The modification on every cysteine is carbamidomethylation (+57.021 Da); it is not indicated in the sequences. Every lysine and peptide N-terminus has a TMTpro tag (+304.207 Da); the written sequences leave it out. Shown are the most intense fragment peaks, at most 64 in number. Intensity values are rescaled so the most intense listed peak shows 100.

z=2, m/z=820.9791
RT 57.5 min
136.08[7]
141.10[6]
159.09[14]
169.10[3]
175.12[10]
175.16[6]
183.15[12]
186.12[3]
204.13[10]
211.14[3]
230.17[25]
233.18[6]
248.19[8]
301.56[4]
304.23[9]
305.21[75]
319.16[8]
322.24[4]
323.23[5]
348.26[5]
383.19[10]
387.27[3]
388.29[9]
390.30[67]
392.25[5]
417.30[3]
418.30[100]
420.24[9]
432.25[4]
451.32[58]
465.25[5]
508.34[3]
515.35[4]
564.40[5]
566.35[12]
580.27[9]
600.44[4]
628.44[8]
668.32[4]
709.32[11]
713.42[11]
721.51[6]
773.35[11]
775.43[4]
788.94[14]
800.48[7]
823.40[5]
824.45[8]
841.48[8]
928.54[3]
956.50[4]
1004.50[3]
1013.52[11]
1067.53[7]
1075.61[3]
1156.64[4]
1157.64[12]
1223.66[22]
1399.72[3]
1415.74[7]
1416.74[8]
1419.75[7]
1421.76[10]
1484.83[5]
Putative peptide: LPIGDQFDK, probability 99%
Modifications: only the fixed ones; Calculated mass: 1639.9431 Da; Mass error: +0.4 ppm; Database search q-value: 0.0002; Measured neutral mass: 1639.944 Da; Order taken from the database: none
Interpreted peaks: 451.32: y1; 566.35: y2; 713.42: y3; 841.48: y4; 956.50: y5; 1013.52: y6; 1223.66: y8; 418.30: b1; 515.35: b2; 628.44: b3; 800.48: b5; 928.54: b6; 1075.61: b7; 824.45: y4-NH3; 390.30: a1; 600.44: a3; 183.15: internal PI-CO; 211.14: internal PI; 383.19: internal PIGD; 305.21: cleaved tag

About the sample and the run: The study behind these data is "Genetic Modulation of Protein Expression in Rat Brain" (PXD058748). The sample material stems from Rattus norvegicus. Conditions of this sample: material: whole brain. The digestion used trypsin. Measured on Orbitrap Fusion (HCD).